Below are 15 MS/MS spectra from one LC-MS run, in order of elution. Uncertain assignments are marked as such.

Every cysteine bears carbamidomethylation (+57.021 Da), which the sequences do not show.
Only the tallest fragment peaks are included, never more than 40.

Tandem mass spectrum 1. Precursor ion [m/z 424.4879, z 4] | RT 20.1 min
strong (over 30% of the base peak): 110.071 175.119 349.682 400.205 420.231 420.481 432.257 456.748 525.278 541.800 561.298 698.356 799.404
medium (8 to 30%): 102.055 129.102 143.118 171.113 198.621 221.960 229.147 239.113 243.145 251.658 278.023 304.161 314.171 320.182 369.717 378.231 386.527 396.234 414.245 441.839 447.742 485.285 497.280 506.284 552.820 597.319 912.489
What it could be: {"RKEAQAVLTHEKER": "99%"}
Chemical formula: C71H123N25O23
Calculated mass: 1693.9224 Da
Precursor mass error: +0.1 ppm
Intensity explained: 77%
Backbone bonds with an ion: 11 of 13
What each peak is:
175.119: y1 +R
304.161: y2 +E
432.257: y3 +K
561.298: y4 +E
698.356: y5 +H
349.682: y5^2+
799.404: y6 +T
400.205: y6^2+
912.489: y7 +L
456.748: y7^2+
506.284: y8^2+ +V
541.800: y9^2+ +A
414.245: b3 +RKE
485.285: b4 +A
243.145: b4^2+
447.742: y7-H2O^2+
497.280: y8-H2O^2+
597.319: y10-NH3^2+
396.234: b3-H2O
198.621: b3-H2O^2+
420.231: parent-NH3^4+
143.118: internal-AV-CO
171.113: internal-AV
239.113: internal-TH
102.055: E immonium
110.071: H immonium
420.481: parent-NH3^4+ 13C

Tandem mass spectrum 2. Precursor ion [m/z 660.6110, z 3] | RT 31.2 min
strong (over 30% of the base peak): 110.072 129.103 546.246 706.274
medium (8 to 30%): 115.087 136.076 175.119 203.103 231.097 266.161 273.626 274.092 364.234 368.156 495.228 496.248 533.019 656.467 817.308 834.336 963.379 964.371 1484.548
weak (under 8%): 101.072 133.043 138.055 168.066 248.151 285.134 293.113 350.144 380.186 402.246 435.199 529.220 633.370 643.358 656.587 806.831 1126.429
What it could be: {"TEHKPCTYQ(deam)QCPCNR": "98%"}
Chemical formula: C79H122N26O28S3
Calculated mass: 1978.8084 Da
Precursor mass error: +1.4 ppm
Intensity explained: 69%
Backbone bonds with an ion: 9 of 14
What each peak is:
175.119: y1 +R
546.246: y4 +PCN
273.626: y4^2+
706.274: y5 +C
834.336: y6 +Q
963.379: y7 +Q(deam)
1126.429: y8 +Y
806.831: y12^2+
231.097: b2 +TE
368.156: b3 +H
496.248: b4 +K
529.220: y4-NH3
817.308: y6-NH3
350.144: b3-H2O
203.103: a2
266.161: internal-HK
293.113: internal-YQ(deam)
101.072: Q immonium
110.072: H immonium
133.043: C(cam) immonium
136.076: Y immonium

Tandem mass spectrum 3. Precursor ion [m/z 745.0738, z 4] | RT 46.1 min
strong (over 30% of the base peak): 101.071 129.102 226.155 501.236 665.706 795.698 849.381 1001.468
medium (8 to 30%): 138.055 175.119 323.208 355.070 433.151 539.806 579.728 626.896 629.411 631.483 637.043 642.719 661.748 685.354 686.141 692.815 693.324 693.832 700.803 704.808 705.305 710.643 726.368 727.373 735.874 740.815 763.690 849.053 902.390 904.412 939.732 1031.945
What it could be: {"GSQCCPPKHNHCCQPKPPCCIQAR": "90%"}
Chemical formula: C118H189N43O36S6
Calculated mass: 2976.2605 Da
Precursor mass error: +1.9 ppm
Intensity explained: 48%
Backbone bonds with an ion: 7 of 23
What each peak is:
175.119: y1 +R
904.412: y7
1001.468: y8 +P
501.236: y8^2+
1031.945: y16^2+
795.698: y19^3+ +PPK
849.053: y20^3+ +C
902.390: y21^3+ +C
433.151: b4
740.815: parent-NH3^4+
323.208: internal-PPK
101.071: Q immonium
849.381: y20^3+ 13C

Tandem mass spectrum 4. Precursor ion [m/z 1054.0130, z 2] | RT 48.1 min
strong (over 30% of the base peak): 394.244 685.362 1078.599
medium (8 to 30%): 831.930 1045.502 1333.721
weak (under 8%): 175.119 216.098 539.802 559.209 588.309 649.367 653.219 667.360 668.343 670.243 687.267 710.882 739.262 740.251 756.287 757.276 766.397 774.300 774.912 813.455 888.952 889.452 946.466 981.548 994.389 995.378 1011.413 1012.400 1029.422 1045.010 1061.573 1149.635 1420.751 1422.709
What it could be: {"NTN(deam)NNQSPSAPPAKPPSTQR": "65%", "NTNN(deam)NQSPSAPPAKPPSTQR": "30%"}
Same sequence; the site is what is uncertain.
What each peak is (top candidate):
175.119: y1 +R
588.309: y5
685.362: y6 +P
813.455: y7 +K
981.548: y9 +PA
1078.599: y10 +P
539.802: y10^2+
1149.635: y11 +A
1333.721: y13 +PS
667.360: y13^2+
1420.751: y14 +S
710.882: y14^2+
774.912: y15^2+ +Q
831.930: y16^2+ +N
888.952: y17^2+ +N
946.466: y18^2+ +N(deam)
216.098: b2 +NT
559.209: b5 +N(deam)NN
687.267: b6 +Q
774.300: b7 +S
1029.422: b10 +PSA
1061.573: y10-NH3
766.397: y15-NH3^2+
670.243: b6-NH3
756.287: b7-H2O
757.276: b7-NH3
1011.413: b10-H2O
1012.400: b10-NH3
1045.010: parent-H2O^2+
1045.502: parent-NH3^2+
394.244: internal-PPAK
889.452: y17^2+ 13C

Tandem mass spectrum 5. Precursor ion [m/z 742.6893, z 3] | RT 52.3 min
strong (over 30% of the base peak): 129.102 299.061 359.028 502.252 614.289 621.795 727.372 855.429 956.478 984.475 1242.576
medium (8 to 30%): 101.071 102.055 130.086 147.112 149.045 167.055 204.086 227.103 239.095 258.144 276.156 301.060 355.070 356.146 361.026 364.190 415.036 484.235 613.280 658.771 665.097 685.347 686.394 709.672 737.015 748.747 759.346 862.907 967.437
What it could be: {"RQEAELQEPEEKQEPEEK": "90%"}
Chemical formula: C92H148N26O38
Calculated mass: 2225.0448 Da
Precursor mass error: +0.6 ppm
Intensity explained: 68%
Backbone bonds with an ion: 8 of 17
What each peak is:
147.112: y1 +K
276.156: y2 +E
502.252: y4 +PE
759.346: y6 +QE
1242.576: y10
621.795: y10^2+
614.289: b5
727.372: b6 +L
364.190: b6^2+
855.429: b7 +Q
984.475: b8 +E
862.907: b14^2+
129.102: y1-H2O
130.086: y1-NH3
258.144: y2-H2O
484.235: y4-H2O
613.280: y5-H2O
967.437: b8-NH3
956.478: a8
737.015: parent-NH3^3+
227.103: internal-EP
356.146: internal-EPE
101.071: Q immonium
102.055: E immonium

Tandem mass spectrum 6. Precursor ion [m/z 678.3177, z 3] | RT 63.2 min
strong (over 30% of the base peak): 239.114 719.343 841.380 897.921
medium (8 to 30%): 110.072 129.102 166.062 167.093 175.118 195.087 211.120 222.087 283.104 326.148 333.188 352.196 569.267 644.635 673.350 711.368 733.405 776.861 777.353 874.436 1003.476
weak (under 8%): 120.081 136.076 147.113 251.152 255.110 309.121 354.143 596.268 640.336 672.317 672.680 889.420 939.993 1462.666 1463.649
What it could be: {"THLEN(deam)NRFGGSGSQVDSAR": "90%"}
Chemical formula: C82H129N29O32
Calculated mass: 2031.9358 Da
Precursor mass error: -2.2 ppm
Intensity explained: 60%
Backbone bonds with an ion: 7 of 18
What each peak is:
175.118: y1 +R
333.188: y3 +SA
719.343: y14^2+
776.861: y15^2+ +N(deam)
841.380: y16^2+ +E
897.921: y17^2+ +L
644.635: y18^3+ +H
239.114: b2 +TH
352.196: b3 +L
596.268: b5 +EN(deam)
211.120: a2
672.317: parent-H2O^3+
251.152: internal-HL
110.072: H immonium
120.081: F immonium

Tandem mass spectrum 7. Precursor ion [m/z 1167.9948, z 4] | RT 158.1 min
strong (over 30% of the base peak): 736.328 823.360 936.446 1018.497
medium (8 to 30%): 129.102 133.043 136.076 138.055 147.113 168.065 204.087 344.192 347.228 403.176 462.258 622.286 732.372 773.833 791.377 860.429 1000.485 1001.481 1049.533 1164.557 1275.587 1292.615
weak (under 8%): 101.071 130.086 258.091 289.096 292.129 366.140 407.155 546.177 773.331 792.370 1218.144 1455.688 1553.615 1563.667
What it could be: {"KNTPYQQGTPCAGCPDDCDKGLCTNSCQYQDLLSNCDSLK": "90%"}
Chemical formula: C187H294N56O72S6
Calculated mass: 4667.9390 Da
Precursor mass error: +2.4 ppm
Intensity explained: 88%
Backbone bonds with an ion: 18 of 39
What each peak is:
147.113: y1 +K
347.228: y3 +SL
462.258: y4 +D
622.286: y5 +C
736.328: y6 +N
823.360: y7 +S
936.446: y8 +L
1049.533: y9 +L
1164.557: y10 +D
1292.615: y11 +Q
1455.688: y12 +Y
792.370: y13^2+ +Q
344.192: b3 +KNT
732.372: b6 +PYQ
860.429: b7 +Q
1018.497: b9 +GT
1275.587: b11 +PC
1563.667: b14 +AGC
129.102: y1-H2O
130.086: y1-NH3
403.176: y7-H2O^2+
1000.485: b9-H2O
1001.481: b9-NH3
773.331: b14-H2O^2+
773.833: b14-NH3^2+
258.091: internal-PC
289.096: internal-CQ
292.129: internal-YQ
407.155: internal-YQD
546.177: internal-PCAGC
101.071: Q immonium
133.043: C(cam) immonium
136.076: Y immonium

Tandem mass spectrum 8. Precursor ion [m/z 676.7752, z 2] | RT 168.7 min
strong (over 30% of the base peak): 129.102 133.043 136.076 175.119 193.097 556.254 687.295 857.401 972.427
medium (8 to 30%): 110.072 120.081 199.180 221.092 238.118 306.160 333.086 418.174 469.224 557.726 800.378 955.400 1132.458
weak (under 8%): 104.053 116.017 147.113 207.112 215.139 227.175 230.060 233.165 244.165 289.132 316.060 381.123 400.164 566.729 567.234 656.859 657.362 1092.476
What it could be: {"GYCN(deam)GLMSYMR": "99%"}
Chemical formula: C56H85N15O18S3
Calculated mass: 1351.5359 Da
Precursor mass error: -0.0 ppm
Intensity explained: 78%
Backbone bonds with an ion: 9 of 10
What each peak is:
175.119: y1 +R
306.160: y2 +M
469.224: y3 +Y
556.254: y4 +S
687.295: y5 +M
800.378: y6 +L
857.401: y7 +G
972.427: y8 +N(deam)
1132.458: y9 +C
566.729: y9^2+
221.092: b2 +GY
381.123: b3 +C
289.132: y2-NH3
955.400: y8-NH3
557.726: y9-H2O^2+
193.097: a2
333.086: internal-CN(deam)G
104.053: M immonium
133.043: C(cam) immonium
136.076: Y immonium
567.234: y9^2+ 13C

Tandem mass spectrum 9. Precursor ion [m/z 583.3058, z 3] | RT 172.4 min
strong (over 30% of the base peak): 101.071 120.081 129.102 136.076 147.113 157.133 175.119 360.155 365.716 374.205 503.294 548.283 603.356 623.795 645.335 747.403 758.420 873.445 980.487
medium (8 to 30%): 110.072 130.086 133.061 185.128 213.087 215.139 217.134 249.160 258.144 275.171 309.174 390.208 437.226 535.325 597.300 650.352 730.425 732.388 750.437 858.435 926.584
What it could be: {"YLRDPLDQPDFLQK": "99%"}
Chemical formula: C80H122N20O24
Calculated mass: 1746.8941 Da
Precursor mass error: +0.8 ppm
Intensity explained: 63%
Backbone bonds with an ion: 10 of 13
What each peak is:
147.113: y1 +K
275.171: y2 +Q
535.325: y4 +FL
650.352: y5 +D
747.403: y6 +P
374.205: y6^2+
217.134: b3^2+ +YLR
548.283: b4 +D
645.335: b5 +P
758.420: b6 +L
873.445: b7 +D
437.226: b7^2+
129.102: y1-H2O
130.086: y1-NH3
258.144: y2-NH3
858.435: y7-NH3
249.160: a2
730.425: a6
213.087: internal-DP
360.155: internal-PDF
101.071: Q immonium
120.081: F immonium
136.076: Y immonium

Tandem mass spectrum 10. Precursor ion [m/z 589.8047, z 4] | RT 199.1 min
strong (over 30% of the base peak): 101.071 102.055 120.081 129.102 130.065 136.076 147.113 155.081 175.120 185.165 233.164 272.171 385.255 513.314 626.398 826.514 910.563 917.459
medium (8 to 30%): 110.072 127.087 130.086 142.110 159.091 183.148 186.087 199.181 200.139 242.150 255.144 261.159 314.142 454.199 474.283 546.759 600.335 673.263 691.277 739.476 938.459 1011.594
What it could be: {"TTEETEVELGQQGQSLLQLPR": "90%"}
Chemical formula: C99H166N28O38
Calculated mass: 2355.1918 Da
Precursor mass error: -0.9 ppm
Intensity explained: 40%
Backbone bonds with an ion: 9 of 20
What each peak is:
175.120: y1 +R
272.171: y2 +P
385.255: y3 +L
513.314: y4 +Q
626.398: y5 +L
739.476: y6 +L
826.514: y7 +S
1011.594: y9 +GQ
691.277: b6
255.144: y2-NH3
673.263: b6-H2O
101.071: Q immonium
102.055: E immonium

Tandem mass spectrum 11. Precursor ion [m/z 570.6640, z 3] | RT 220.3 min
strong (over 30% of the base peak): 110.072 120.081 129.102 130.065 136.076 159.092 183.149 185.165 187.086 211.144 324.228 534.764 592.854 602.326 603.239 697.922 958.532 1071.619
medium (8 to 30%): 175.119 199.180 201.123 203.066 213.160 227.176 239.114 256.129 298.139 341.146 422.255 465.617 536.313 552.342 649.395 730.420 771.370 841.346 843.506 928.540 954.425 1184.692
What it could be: {"DSIPLLLDLKNEALR": "99%"}
Chemical formula: C76H132N20O24
Calculated mass: 1708.9723 Da
Precursor mass error: -1.3 ppm
Intensity explained: 36%
Backbone bonds with an ion: 10 of 14
What each peak is:
175.119: y1 +R
602.326: y5
730.420: y6 +K
843.506: y7 +L
422.255: y7^2+
958.532: y8 +D
1071.619: y9 +L
536.313: y9^2+
1184.692: y10 +L
592.854: y10^2+
649.395: y11^2+ +L
697.922: y12^2+ +P
465.617: y12^3+
203.066: b2 +DS
298.139: b3-H2O
324.228: internal-IPL
552.342: internal-PLLLD

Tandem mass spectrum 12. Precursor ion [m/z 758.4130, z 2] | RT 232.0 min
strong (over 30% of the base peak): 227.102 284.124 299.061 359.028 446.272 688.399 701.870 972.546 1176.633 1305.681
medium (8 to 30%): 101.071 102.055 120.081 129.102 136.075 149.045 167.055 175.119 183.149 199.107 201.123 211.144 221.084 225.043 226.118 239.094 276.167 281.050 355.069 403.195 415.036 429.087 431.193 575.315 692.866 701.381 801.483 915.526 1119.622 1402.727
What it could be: {"IPQ(deam)GFGNLLEGLTR": "99%"}
Chemical formula: C68H110N18O21
Calculated mass: 1514.8093 Da
Precursor mass error: +1.4 ppm
Intensity explained: 62%
Backbone bonds with an ion: 12 of 13
What each peak is:
175.119: y1 +R
276.167: y2 +T
446.272: y4 +GL
575.315: y5 +E
688.399: y6 +L
801.483: y7 +L
915.526: y8 +N
972.546: y9 +G
1119.622: y10 +F
1176.633: y11 +G
1305.681: y12 +Q(deam)
1402.727: y13 +P
701.870: y13^2+
211.144: b2 +IP
692.866: y13-H2O^2+
183.149: a2
199.107: internal-PQ(deam)-CO
227.102: internal-PQ(deam)
284.124: internal-PQ(deam)G
431.193: internal-PQ(deam)GF
102.055: E immonium
120.081: F immonium

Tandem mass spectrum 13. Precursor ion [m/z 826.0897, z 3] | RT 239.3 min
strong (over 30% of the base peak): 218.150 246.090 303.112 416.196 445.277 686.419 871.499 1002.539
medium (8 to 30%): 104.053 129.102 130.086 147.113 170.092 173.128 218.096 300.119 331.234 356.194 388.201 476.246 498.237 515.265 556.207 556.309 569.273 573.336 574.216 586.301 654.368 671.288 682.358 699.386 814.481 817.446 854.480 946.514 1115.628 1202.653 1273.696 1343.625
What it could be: {"NMGLVALSSDNTASLMGQLQNIAK": "99%"}
Chemical formula: C103H178N30O36S2
Calculated mass: 2475.2461 Da
Precursor mass error: +0.5 ppm
Intensity explained: 86%
Backbone bonds with an ion: 18 of 23
What each peak is:
147.113: y1 +K
218.150: y2 +A
331.234: y3 +I
445.277: y4 +N
573.336: y5 +Q
686.419: y6 +L
814.481: y7 +Q
871.499: y8 +G
1002.539: y9 +M
1115.628: y10 +L
1202.653: y11 +S
1273.696: y12 +A
246.090: b2 +NM
303.112: b3 +G
416.196: b4 +L
515.265: b5 +V
586.301: b6 +A
699.386: b7 +L
129.102: y1-H2O
130.086: y1-NH3
556.309: y5-NH3
854.480: y8-NH3
498.237: b5-NH3
569.273: b6-NH3
682.358: b7-NH3
1343.625: b14-H2O
218.096: a2
388.201: a4
356.194: internal-LQN
104.053: M immonium

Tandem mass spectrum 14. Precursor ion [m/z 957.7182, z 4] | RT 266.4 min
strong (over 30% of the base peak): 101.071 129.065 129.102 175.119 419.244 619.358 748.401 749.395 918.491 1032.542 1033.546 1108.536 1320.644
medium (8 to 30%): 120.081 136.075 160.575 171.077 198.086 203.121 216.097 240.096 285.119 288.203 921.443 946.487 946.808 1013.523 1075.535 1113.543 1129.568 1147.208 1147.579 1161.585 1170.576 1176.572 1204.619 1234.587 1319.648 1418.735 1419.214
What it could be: {"GASSSTNDASDPTTKEFETLIKDLSAENGLESLMLR": "90%"}
Chemical formula: C160H263N43O63S
Calculated mass: 3826.8419 Da
Precursor mass error: +0.5 ppm
Intensity explained: 53%
Backbone bonds with an ion: 11 of 35
What each peak is:
175.119: y1 +R
288.203: y2 +L
419.244: y3 +M
619.358: y5 +SL
748.401: y6 +E
1032.542: y9 +NGL
1161.585: y10 +E
1319.648: y12 +SA
1204.619: y21^2+
129.065: b2 +GA
216.097: b3 +S
198.086: b3-H2O
285.119: b4-H2O
101.071: a2
120.081: F immonium
1033.546: y9 13C

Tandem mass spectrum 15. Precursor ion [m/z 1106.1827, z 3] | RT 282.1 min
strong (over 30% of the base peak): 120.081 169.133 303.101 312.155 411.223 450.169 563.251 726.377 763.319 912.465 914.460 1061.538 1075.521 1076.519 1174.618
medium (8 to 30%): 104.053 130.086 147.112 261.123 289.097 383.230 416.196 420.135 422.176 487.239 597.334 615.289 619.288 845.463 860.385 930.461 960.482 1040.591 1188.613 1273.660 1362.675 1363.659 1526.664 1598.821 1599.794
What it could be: {"ITN(deam)DCPEHLESIDVMCQVLTDLIDEEVK": "90%"}
Chemical formula: C139H226N34O53S3
Calculated mass: 3315.5197 Da
Precursor mass error: +2.0 ppm
Intensity explained: 30%
Backbone bonds with an ion: 7 of 27
What each peak is:
147.112: y1 +K
619.288: y5
845.463: y7 +LI
960.482: y8 +D
1061.538: y9 +T
1174.618: y10 +L
763.319: b13^2+
130.086: y1-NH3
487.239: y4-NH3
312.155: b3-H2O
420.135: internal-MCQ
104.053: M immonium

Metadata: The sample was prepared from Homo sapiens. Conditions of this sample: material: ejaculated spermatozoa. The sample was digested using trypsin. The fragmentation method was HCD.